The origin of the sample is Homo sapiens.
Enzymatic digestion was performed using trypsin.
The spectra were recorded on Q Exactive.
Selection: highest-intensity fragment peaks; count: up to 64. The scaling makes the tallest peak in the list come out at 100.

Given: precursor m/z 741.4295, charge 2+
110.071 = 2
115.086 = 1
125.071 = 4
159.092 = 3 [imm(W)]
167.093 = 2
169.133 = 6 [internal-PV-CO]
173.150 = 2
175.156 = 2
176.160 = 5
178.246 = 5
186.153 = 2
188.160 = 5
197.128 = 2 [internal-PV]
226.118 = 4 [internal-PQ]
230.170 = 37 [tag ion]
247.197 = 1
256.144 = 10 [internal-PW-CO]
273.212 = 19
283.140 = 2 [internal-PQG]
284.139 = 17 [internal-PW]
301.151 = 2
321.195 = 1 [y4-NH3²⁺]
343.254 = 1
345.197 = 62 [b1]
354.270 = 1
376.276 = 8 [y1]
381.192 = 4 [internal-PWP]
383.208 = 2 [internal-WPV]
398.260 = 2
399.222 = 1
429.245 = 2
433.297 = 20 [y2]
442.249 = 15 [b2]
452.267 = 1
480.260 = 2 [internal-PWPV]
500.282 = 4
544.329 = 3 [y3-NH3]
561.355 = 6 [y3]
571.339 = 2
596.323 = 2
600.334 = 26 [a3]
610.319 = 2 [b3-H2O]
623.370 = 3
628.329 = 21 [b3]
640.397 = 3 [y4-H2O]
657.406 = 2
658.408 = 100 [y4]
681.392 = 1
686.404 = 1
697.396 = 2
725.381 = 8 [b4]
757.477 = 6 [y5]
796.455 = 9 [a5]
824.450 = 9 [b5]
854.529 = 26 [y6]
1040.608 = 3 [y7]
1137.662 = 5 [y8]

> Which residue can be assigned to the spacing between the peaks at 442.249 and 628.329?
The gap amounts to 186.080; the matching residue is tryptophan (W) at residue mass 186.079.

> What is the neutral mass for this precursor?
Using (m/z − 1.00728) × 2, the mass is 1480.844 Da.

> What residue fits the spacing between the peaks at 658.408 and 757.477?
The interval measures 99.069 and matches valine (V), residue mass 99.068.

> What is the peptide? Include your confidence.
  [TMT6plex]-DPWPVPQGK[TMT6plex] | 99%

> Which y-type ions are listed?
y1, y2, y3, y4, y5, y6, y7 and y8.